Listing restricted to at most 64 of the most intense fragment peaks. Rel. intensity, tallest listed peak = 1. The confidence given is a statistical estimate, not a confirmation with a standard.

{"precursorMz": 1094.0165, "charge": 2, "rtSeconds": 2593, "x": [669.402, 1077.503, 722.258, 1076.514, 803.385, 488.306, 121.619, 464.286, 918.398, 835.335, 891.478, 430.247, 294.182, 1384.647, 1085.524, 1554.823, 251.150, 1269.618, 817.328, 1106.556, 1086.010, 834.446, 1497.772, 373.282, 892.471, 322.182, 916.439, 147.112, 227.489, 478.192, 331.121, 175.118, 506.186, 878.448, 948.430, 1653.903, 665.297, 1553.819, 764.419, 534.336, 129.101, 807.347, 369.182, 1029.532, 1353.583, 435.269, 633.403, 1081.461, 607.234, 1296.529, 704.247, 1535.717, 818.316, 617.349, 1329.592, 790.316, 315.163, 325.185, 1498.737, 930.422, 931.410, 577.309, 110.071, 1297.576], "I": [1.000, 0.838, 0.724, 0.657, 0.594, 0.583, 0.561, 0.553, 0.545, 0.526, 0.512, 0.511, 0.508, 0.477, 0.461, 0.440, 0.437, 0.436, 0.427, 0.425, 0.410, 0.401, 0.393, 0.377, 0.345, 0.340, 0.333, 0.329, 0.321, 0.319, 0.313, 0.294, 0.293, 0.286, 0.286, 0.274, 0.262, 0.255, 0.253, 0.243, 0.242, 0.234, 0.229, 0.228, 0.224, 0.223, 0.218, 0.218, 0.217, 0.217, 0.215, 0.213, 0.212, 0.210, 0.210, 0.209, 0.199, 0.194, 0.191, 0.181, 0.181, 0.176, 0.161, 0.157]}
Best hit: KADSC[Carbamidomethyl]QLDYSQGPC[Carbamidomethyl]LGLFK (confidence 0.99)
Mods: carbamidomethylation on C5 and carbamidomethylation on C14; Share of listed intensity explained: 26%; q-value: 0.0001; Residues the ladder does not order: K1-D3, S4-L7, S10-Q11, P13-L15, G16-L17
Interpreted peaks: y1 (147.112), y2 (294.182), y4 (464.286), y7 (834.446), y8 (891.478), y10 (1106.556), y11 (1269.618), y12 (1384.647), b3 (315.163), b7 (803.385), b8 (918.398), b9 (1081.461), b11 (1296.529), b12 (1353.583), y1-18 (129.101)

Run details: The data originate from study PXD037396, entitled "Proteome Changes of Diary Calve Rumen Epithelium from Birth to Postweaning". Taxonomy: Bos taurus. Sample details: strain: Holstein; material: rumen epithelium. Proteolysis was carried out with trypsin. Acquired on Q Exactive HF with HCD.